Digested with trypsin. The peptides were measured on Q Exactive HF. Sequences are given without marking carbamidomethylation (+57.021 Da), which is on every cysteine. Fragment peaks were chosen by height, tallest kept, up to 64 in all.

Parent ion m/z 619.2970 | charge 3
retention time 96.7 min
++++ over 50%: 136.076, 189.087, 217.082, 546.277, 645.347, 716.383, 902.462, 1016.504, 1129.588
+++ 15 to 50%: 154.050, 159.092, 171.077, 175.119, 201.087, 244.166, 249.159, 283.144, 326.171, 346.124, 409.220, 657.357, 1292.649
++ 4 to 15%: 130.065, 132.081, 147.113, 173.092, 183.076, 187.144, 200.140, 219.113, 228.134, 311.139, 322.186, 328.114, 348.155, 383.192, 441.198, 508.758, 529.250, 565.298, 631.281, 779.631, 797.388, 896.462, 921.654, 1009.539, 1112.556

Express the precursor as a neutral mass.
M = (m/z − 1.00728) × 3 = 1854.869 Da.

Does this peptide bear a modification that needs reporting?
No, none to report.

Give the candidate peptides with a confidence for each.
SEEAFYLNWAVHSFR (high, 99%)

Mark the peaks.
136.08,immonium Y
159.09,immonium W
173.09,int. EA-CO
175.12,y1
183.08,int. EA-H2O
189.09,a2
200.14,int. LN-CO
201.09,int. EA
217.08,b2
219.11,int. AF
228.13,int. LN
283.14,int. FY-CO
311.14,int. FY
322.19,y2
328.11,b3-H2O
346.12,b3
348.16,int. EAF
409.22,y3
508.76,y8 2+
529.25,y4-NH3
546.28,y4
565.30,y9 2+
645.35,y5
716.38,y6
902.46,y7
1016.50,y8
1112.56,y9-NH3
1129.59,y9
1292.65,y10

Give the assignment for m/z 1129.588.
The ion y9 accounts for m/z 1129.588: the last 9 residues (LNWAVHSFR), charge 1+.